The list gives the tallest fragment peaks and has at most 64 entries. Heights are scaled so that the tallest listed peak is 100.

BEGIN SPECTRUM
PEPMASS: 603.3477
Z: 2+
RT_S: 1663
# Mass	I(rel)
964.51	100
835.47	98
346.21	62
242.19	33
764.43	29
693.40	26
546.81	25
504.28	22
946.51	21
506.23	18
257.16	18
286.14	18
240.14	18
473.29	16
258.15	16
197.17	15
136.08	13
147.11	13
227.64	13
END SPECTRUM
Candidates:
- IKEAAAYIAQK (confidence 0.99)
Mods: none; Calculated monoisotopic mass: 1204.6816 Da; Precursor mass error: -0.6 ppm; Share of listed intensity explained: 79%; Protein match: Myomesin-1 (Myom1, Q62234); Position in protein: 170-180; Taxon: Mus musculus; Measured neutral mass: 1204.681 Da
Identified fragments: {"y9": 964.51, "y8": 835.47, "y3": 346.21, "b2": 242.19, "y7": 764.43, "y6": 693.40, "y10++": 546.81, "y9-H2O": 946.51, "y2-H2O": 257.16, "y2-NH3": 258.15, "imm(Y)": 136.08, "y1": 147.11}

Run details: The specimen is from Mus musculus. The sample: material: soleus muscle fiber sarcoplasm, laser-microdissected; extract: tryptic digest. The peptides come from proteins digested with trypsin. Spectra were acquired on Q Exactive.